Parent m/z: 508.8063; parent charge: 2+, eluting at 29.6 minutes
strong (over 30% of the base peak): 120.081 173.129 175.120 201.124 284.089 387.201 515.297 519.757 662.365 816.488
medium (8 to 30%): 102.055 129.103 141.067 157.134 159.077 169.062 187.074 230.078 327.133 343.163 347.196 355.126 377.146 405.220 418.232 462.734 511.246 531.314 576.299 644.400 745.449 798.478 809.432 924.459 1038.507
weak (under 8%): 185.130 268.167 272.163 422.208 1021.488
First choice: SLATLIAAEK
Reliability: very strong, 99%
Modified residues: none | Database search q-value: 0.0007 | Protein match: Methyl-accepting chemotaxis protein (C3Y92_00935, A0A4P6HT95) | Protein positions: 144-153 | Measured neutral mass: 1015.598 Da | Stretches of unproven order: S1-L2, A8-K10
Ion assignments:
102.055 immonium E
129.103 y1-H2O
173.129 a2
201.124 b2
272.163 b3
347.196 y3
418.232 y4
531.314 y5
644.400 y6
745.449 y7
798.478 y8-H2O
816.488 y8
Likely co-fragmented peptide: EGDAINDFFKPDR, 3+, precursor 508.58. Ions: y1 175.120, b2 187.074, y3 387.201, y4 515.297, y5 662.365, y6 809.432, y7 924.459, y8 1038.507

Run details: The digesting enzyme was trypsin. The mass spectrometer used was Orbitrap Exploris 480, with HCD as the fragmentation method.